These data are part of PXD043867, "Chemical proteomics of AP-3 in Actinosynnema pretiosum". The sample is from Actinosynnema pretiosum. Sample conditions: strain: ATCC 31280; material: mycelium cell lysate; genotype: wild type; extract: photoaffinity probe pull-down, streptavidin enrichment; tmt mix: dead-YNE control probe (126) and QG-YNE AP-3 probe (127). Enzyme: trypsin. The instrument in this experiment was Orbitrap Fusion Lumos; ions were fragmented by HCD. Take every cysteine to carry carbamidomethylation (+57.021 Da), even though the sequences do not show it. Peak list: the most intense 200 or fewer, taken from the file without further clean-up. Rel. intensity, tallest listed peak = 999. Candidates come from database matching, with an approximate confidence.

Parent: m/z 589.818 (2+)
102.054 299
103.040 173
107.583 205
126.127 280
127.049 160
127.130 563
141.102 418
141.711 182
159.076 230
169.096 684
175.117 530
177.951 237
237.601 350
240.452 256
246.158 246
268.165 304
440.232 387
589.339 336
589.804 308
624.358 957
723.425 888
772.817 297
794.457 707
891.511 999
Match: TGEPAVAIHQR
Confidence: 99%
PTMs: none; Formula: C50H83N17O16; Calculated mass: 1177.6204 Da; Explained intensity: 67%; Protein match: Chorismate synthase (aroC, A0AA45L505); Location: 334-344; Organism: Actinosynnema pretiosum; Measured neutral mass: 1177.621 Da
Fragment ions: 102.054 immonium E, 141.102 int(PA-28), 159.076 b2, 169.096 int(PA), 175.117 y1, 268.165 int(PAV), 440.232 y3, 589.339 int(PAVAIH), 624.358 y5, 723.425 y6, 794.457 y7, 891.511 y8